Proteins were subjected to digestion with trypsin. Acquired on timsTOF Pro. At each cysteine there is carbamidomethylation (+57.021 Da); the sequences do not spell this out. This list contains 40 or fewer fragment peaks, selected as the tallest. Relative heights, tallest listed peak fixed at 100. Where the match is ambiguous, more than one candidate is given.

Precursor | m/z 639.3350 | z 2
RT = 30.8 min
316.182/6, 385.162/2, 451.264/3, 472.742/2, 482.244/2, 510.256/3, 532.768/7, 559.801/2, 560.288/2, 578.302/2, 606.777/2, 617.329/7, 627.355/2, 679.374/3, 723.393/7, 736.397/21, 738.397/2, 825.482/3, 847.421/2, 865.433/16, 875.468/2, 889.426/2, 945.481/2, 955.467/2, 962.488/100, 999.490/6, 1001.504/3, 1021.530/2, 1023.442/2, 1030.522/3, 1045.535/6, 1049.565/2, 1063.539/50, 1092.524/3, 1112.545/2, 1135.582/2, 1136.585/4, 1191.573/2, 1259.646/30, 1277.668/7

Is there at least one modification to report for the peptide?
No, none.

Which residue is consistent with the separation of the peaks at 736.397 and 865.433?
Here the gap is 129.036, a match for glutamate (E) with its residue mass of 129.043.

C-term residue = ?
R, arginine.

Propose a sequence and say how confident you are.
1. TLTPEGLDYLR	very high, 99%

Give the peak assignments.
962.488 → y8
1063.539 → y9
736.397 → y6
865.433 → y7
1277.668 → precursor
1045.535 → y9-H2O
316.182 → b3
679.374 → y5
451.264 → y3
847.421 → y7-H2O
472.742 → y8-H2O++

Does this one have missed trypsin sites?
Zero.

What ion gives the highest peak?
The identity of the m/z 962.488 peak is y8: the last 8 residues (PEGLDYLR), charge 1+.